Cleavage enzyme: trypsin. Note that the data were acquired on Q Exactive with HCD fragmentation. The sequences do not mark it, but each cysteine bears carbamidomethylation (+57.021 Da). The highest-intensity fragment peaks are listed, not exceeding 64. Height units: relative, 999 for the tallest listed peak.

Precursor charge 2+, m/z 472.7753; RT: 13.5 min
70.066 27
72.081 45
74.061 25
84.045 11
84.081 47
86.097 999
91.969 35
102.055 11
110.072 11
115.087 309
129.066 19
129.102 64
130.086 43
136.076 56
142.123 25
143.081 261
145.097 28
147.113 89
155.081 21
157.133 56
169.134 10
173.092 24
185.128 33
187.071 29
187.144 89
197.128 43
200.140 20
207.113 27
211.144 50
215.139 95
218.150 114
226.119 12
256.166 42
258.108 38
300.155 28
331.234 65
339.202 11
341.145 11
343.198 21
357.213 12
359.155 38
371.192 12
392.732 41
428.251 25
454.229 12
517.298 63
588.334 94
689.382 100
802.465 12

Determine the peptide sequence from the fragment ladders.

A neutral mass of 943.536 Da follows from the precursor at m/z 472.7753 with charge 2+.

The y series is read from the C-terminus and starts from water plus a proton (19.018):
y1 147.113: +128.095 = K
y2 218.150: +71.037 = A
y3 331.234: +113.084 = L/I
y(n) 517.298: +186.064 = a gap that fits W, or A + D, or E + G (order open)
y(n) 588.334: +71.036 = A
y(n) 689.382: +101.048 = T
y(n) 802.465: +113.083 = L/I
Delta (MH+ - last y): 142.08 = tentatively A + A

Reading the b ions from the N-terminus, with a proton (1.007) as the start:
b2 143.081: +142.074 = tentatively A + A
b3 256.166: +113.085 = L/I
b4 357.213: +101.047 = T
b5 428.251: +71.038 = A

From these steps alone: <gap 142.074>LTA<gap 186.064>LAK. Read L as L or I.

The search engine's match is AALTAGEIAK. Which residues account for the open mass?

142.074: AA, 142.074 by calculation
186.064: GE, 186.064 by calculation
Peptide mass: 943.534 Da (calculated).

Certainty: confident, 99%
Peak labels: 74.061 imm T, 84.045 imm E-H2O, 84.081 imm K-NH3, 86.097 imm L/I, 102.055 imm E, 115.087 a2, 129.066 int AG, 129.102 y1-H2O, 130.086 y1-NH3, 143.081 b2, 145.097 int TA-CO, 147.113 y1, 155.081 int TA-H2O, 157.133 int AL-CO, 173.092 int TA, 185.128 int AL, 187.071 int GE, 187.144 int LT-CO, 197.128 int LT-H2O, 200.140 y2-H2O, 215.139 int LT, 218.150 y2, 256.166 b3, 258.108 int AGE, 300.155 int GEI, 331.234 y3, 339.202 b4-H2O, 343.198 int LTAG, 357.213 b4, 359.155 int TAGE, 371.192 int AGEI, 392.732 y8-H2O++, 428.251 b5, 517.298 y5, 588.334 y6, 689.382 y7, 802.465 y8